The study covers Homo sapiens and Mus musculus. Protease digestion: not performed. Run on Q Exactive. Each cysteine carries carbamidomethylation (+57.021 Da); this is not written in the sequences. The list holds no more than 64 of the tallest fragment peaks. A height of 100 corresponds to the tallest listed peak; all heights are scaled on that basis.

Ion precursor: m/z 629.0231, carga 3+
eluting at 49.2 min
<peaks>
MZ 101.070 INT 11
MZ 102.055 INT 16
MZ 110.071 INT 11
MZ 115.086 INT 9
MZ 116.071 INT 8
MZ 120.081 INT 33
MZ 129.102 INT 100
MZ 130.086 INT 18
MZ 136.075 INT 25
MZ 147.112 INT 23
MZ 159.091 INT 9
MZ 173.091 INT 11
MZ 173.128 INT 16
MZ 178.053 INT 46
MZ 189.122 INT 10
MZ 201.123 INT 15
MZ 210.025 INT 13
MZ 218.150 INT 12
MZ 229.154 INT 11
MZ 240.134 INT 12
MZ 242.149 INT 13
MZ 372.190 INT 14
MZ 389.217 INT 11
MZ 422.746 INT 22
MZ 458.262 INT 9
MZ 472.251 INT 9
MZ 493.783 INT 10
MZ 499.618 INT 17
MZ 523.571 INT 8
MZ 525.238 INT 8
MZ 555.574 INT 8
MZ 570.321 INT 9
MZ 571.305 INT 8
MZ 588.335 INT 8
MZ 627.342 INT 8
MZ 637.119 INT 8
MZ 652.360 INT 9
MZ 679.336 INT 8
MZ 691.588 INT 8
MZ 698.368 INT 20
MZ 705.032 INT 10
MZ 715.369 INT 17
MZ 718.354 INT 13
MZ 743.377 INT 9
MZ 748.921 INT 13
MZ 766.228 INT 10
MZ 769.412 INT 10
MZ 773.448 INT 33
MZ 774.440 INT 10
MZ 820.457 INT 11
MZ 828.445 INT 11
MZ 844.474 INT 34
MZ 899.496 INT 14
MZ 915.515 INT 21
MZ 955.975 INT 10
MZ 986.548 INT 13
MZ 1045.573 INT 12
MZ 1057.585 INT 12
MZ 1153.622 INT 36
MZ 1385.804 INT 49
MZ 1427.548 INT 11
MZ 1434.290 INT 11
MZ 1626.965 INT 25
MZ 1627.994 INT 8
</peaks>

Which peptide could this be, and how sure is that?
[Gln->pyro-Glu]-QFLQKSLAAAAGKQELAK
P(correct): 99%

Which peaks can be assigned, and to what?
y1 = 147.112, y2 = 218.150, y5 = 588.335, y7 = 773.448, y8 = 844.474, y8(2+) = 422.746, y9 = 915.515, y9(2+) = 458.262, y10 = 986.548, y10(2+) = 493.783, y11 = 1057.585, y14 = 1385.804, y16 = 1626.965, b3 = 372.190, b6 = 715.369, b8 = 899.496, y1-H2O = 129.102, y1-NH3 = 130.086, y2-NH3 = 201.123, y5-H2O = 570.321, y5-NH3 = 571.305, y15-NH3(2+) = 748.921, b15-NH3(2+) = 769.412, internal LQ = 242.149, internal FLQ = 389.217, imm. Q = 101.070, imm. E = 102.055, imm. F = 120.081

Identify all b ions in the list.
b3, b6 and b8.